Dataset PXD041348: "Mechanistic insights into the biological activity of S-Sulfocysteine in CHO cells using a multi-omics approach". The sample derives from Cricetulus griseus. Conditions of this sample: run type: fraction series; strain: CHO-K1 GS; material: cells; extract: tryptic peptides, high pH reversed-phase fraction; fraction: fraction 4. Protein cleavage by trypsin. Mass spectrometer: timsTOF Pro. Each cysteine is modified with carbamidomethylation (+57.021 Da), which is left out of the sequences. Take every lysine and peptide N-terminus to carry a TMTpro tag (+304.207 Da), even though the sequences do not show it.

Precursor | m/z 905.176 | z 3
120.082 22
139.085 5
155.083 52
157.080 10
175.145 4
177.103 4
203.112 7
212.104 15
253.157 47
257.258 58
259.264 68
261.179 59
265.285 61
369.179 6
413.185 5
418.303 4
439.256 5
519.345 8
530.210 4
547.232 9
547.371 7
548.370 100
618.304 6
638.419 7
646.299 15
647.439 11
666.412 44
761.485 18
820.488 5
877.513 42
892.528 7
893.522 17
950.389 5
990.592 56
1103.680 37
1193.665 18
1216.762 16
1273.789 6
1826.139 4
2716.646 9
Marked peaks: 548.37 -> y2, 990.59 -> b7, 155.08 -> internal-PG, 666.41 -> b3, 877.51 -> b6, 1103.68 -> b8, 120.08 -> immonium F, 1193.67 -> y8, 761.49 -> y4, 1216.76 -> b9, 212.10 -> internal-PGG, 646.30 -> internal-PGFMNV, 647.44 -> y3, 547.23 -> internal-PGFMN, 519.35 -> b2, 892.53 -> y5, 638.42 -> a3, 1273.79 -> b10, 820.49 -> b5, 418.30 -> b1
Candidate: LTFPGGLLIGCSPGFMNVPK - 99%
Matched intensity: 56%
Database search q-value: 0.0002
Neutral mass: 2712.506 Da